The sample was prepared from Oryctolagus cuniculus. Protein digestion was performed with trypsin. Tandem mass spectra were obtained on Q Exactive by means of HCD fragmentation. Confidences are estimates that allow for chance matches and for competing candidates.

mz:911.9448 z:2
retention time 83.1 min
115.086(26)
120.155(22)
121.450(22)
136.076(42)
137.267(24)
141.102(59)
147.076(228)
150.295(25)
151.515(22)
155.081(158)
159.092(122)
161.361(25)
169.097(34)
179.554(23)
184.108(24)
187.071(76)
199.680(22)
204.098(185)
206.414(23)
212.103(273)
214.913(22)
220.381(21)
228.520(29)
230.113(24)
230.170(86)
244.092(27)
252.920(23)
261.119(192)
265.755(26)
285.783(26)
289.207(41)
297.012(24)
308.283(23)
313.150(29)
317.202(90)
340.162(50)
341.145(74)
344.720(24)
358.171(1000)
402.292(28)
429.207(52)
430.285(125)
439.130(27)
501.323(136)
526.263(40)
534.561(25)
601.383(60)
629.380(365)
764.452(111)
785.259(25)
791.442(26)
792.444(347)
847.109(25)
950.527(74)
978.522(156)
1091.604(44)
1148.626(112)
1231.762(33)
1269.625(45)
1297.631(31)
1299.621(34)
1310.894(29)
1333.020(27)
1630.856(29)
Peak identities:
- y1 +Q, 147.076
- y2 +G, 204.098
- y3 +G, 261.119
- y4 +P, 358.171
- y5 +A, 429.207
- y6 +P, 526.263
- b1 +(tmt)-S, 317.202
- b2 +I, 430.285
- b3 +A, 501.323
- b4 +Q, 629.380
- b5 +Y, 792.444
- b6 +W, 978.522
- b7 +L, 1091.604
- b8 +G, 1148.626
- b9 +C(mmts), 1297.631
- y2-NH3, 187.071
- y3-NH3, 244.092
- y4-H2O, 340.162
- y4-NH3, 341.145
- a1, 289.207
- a2, 402.292
- a4, 601.383
- a5, 764.452
- a6, 950.527
- a9, 1269.625
- int PA-CO, 141.102
- int PG, 155.081
- int PA, 169.097
- int PGG, 212.103
- Imm-Y, 136.076
- Imm-W, 159.092
- intact tag, 230.170
Best hit: (tmt)-SIAQYWLGC(mmts)PAPGGQ
P(correct): 0.99
Could also be: none
Modifications: a TMT 6/10/11-plex tag on the N-terminus and methylthio (MMTS) blocking on C9
Molecular formula: C79[13C]4H124N19[15N]O22S2
Theoretical neutral mass: 1821.8745 Da
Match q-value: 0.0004
From protein: Vitronectin (VTN, P22458)
Residues: 461-475
Organism: Oryctolagus cuniculus
Observed mass: 1821.875 Da
Residues the ladder does not order: none